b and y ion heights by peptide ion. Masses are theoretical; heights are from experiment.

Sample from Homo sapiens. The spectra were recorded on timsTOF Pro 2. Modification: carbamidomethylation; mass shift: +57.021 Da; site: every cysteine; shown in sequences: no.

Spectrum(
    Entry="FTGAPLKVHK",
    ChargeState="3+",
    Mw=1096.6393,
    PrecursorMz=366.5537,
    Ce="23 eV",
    mass=np.array([284.172, 383.240, 425.269, 624.419, 721.472]),
    height=np.array([182, 515, 1000, 151, 879]),
    assignment=["y2", "y3", "y8++", "y5", "y6"]
)

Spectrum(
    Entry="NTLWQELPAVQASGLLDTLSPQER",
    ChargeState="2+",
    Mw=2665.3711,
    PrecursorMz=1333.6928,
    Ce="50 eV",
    mass=np.array([304.162, 329.182, 515.261, 529.273, 616.305, 729.389, 772.362, 830.437, 885.446, 982.499, 1058.548, 1152.605, 1171.632, 1280.663, 1514.781, 1613.849, 1684.886]),
    height=np.array([259, 281, 506, 1000, 686, 112, 528, 303, 584, 416, 247, 427, 146, 112, 427, 124, 303]),
    assignment=["y2", "b3", "b4", "y4", "y5", "y6", "b6", "y7", "b7", "b8", "y9", "b10", "y10", "b11", "y14", "y15", "y16"]
)

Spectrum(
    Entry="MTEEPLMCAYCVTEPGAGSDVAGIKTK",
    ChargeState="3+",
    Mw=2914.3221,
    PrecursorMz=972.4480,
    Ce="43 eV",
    mass=np.array([233.095, 362.138, 376.255, 491.181, 600.833, 617.398, 832.358, 1200.658, 1213.082, 1277.603, 1430.749]),
    height=np.array([825, 193, 807, 211, 438, 211, 684, 1000, 474, 228, 421]),
    assignment=["b2", "b3", "y3", "b4", "y13++", "y6", "b7", "y13", "y23++", "y24++", "y15"]
)

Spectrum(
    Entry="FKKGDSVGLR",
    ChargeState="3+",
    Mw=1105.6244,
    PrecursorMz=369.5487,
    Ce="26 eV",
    mass=np.array([288.203, 332.177, 345.224, 480.285, 531.325, 576.314, 646.352, 703.373, 831.468]),
    height=np.array([269, 269, 1000, 221, 750, 125, 731, 231, 500]),
    assignment=["y2", "b6++", "y3", "y9++", "y5", "b5", "y6", "y7", "y8"]
)

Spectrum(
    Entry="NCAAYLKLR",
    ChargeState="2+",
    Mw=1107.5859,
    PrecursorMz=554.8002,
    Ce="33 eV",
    mass=np.array([275.081, 288.203, 346.118, 416.298, 529.382, 692.445, 763.482, 834.520, 994.550]),
    height=np.array([340, 68, 156, 163, 775, 435, 1000, 823, 150]),
    assignment=["b2", "y2", "b3", "y3", "y4", "y5", "y6", "y7", "y8"]
)

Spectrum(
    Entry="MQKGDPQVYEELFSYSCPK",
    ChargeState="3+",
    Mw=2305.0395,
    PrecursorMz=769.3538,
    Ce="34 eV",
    mass=np.array([244.166, 260.106, 329.155, 371.165, 388.201, 393.184, 404.196, 442.718, 444.700, 491.228, 501.242, 524.250, 560.250, 588.771, 630.284, 653.293, 654.292, 657.302, 709.835, 741.324, 783.369, 785.361, 873.906, 884.429, 888.392, 951.933, 1001.476, 1047.493, 1130.519, 1176.535, 1259.561, 1305.578, 1418.662, 1422.625]),
    height=np.array([171, 636, 336, 357, 471, 436, 379, 350, 386, 471, 322, 379, 550, 436, 636, 450, 322, 86, 314, 1000, 479, 307, 236, 457, 279, 464, 286, 343, 71, 79, 157, 71, 71, 164]),
    assignment=["y2", "b2", "b6++", "y6++", "b3", "b7++", "y3", "b8++", "y7++", "y4", "y8++", "b9++", "b5", "b10++", "y10++", "b11++", "y5", "b6", "b12++", "y6", "b13++", "b7", "y14++", "b8", "y7", "b16++", "y8", "b9", "y9", "b10", "y10", "b11", "b12", "y11"]
)

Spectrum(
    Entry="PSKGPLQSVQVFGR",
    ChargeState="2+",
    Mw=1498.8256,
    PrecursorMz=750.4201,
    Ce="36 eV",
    mass=np.array([232.140, 313.187, 370.208, 379.209, 478.277, 580.345, 606.336, 705.404, 708.404, 792.436, 894.504, 920.495, 1033.579, 1121.631, 1130.632, 1187.653, 1402.780]),
    height=np.array([356, 424, 491, 915, 186, 593, 373, 373, 1000, 542, 339, 458, 186, 1000, 695, 831, 813]),
    assignment=["y2", "b3", "b4", "y3", "y4", "b6", "y5", "y6", "b7", "y7", "b9", "y8", "y9", "b11", "y10", "y11", "y13"]
)

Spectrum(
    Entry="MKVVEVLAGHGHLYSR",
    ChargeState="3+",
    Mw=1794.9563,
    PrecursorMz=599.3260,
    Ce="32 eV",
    mass=np.array([260.143, 359.211, 555.794, 605.328, 669.849, 675.357, 686.382, 719.383, 732.379, 768.918, 926.459, 1110.580]),
    height=np.array([671, 139, 1000, 443, 861, 392, 557, 291, 532, 203, 354, 456]),
    assignment=["b2", "b3", "y10++", "y11++", "y12++", "y5", "b13++", "y13++", "y6", "y14++", "y8", "y10"]
)

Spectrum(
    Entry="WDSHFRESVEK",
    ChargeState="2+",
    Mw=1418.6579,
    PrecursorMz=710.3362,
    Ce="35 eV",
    mass=np.array([276.155, 462.256, 526.204, 747.400, 894.468, 958.417, 1031.527, 1118.559, 1144.517, 1273.560]),
    height=np.array([486, 1000, 153, 667, 444, 319, 361, 458, 542, 611]),
    assignment=["y2", "y4", "b4", "y6", "y7", "b7", "y8", "y9", "b9", "b10"]
)

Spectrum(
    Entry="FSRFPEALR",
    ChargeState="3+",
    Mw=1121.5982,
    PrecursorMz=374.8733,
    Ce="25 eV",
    mass=np.array([359.240, 391.209, 488.272, 488.283, 538.277, 585.336, 732.404]),
    height=np.array([1000, 151, 742, 151, 409, 833, 167]),
    assignment=["y3", "b3", "y8++", "y4", "b4", "y5", "y6"]
)